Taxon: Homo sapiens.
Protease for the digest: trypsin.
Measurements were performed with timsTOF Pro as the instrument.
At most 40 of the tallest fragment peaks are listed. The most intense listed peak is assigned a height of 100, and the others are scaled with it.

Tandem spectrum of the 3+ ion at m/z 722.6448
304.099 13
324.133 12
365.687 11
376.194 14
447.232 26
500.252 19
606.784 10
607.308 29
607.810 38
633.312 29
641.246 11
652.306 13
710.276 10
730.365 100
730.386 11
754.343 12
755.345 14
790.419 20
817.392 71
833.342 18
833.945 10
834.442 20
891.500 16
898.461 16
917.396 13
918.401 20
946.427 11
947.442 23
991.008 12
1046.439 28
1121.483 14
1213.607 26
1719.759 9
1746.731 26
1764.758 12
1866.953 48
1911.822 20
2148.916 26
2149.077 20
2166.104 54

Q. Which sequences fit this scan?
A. ADHWMLYEC(+71.04)ESPWAGGSR
How sure: high, 99%

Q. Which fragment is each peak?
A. y4 at 376.19, y5 at 447.23, y6 at 633.31, y7 at 730.37, y7^2 at 365.69, y8 at 817.39, y9 at 946.43, b3 at 324.13, b5 at 641.25, b6 at 754.34, b7 at 917.40, b8 at 1046.44